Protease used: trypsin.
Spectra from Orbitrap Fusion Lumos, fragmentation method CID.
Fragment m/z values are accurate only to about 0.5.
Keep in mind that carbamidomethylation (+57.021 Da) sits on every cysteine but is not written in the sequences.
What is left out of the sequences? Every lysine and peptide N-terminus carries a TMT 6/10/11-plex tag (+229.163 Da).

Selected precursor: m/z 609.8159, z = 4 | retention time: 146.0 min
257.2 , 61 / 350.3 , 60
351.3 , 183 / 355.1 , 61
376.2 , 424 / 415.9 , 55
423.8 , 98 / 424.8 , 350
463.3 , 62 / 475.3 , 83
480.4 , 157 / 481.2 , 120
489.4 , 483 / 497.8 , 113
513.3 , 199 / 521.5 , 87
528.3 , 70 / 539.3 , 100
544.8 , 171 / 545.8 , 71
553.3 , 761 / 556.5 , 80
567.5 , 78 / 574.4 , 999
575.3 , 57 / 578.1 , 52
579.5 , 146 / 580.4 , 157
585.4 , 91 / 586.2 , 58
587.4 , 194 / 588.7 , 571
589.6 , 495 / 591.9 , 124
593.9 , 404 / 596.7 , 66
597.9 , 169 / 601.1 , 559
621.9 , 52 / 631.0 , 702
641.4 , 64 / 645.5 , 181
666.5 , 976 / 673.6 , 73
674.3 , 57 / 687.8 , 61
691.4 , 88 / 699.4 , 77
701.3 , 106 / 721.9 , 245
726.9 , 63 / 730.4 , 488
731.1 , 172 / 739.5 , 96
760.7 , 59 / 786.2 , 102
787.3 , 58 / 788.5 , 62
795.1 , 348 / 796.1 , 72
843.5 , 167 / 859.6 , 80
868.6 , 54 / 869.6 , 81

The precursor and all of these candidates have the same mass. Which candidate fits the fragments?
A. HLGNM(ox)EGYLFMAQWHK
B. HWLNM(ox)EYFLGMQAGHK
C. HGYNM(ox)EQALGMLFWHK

C - HGYNM(ox)EQALGMLFWHK.

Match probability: 99%
Peak annotations: 257.2: y2++, 350.3: y3++, 351.3: b4++, 376.2: y1, 423.8: y4++, 424.8: b5++, 480.4: y5++ or b6-H2O++, 489.4: b6++, 513.3: y2, 553.3: b7++, 574.4: y7++, 587.4: b3, 588.7: b8++, 631.0: y8++, 645.5: b9++, 666.5: y9++, 699.4: y3, 701.3: b4, 730.4: y10++, 739.5: b11++, 795.1: y11++, 868.6: y12++, 869.6: b13++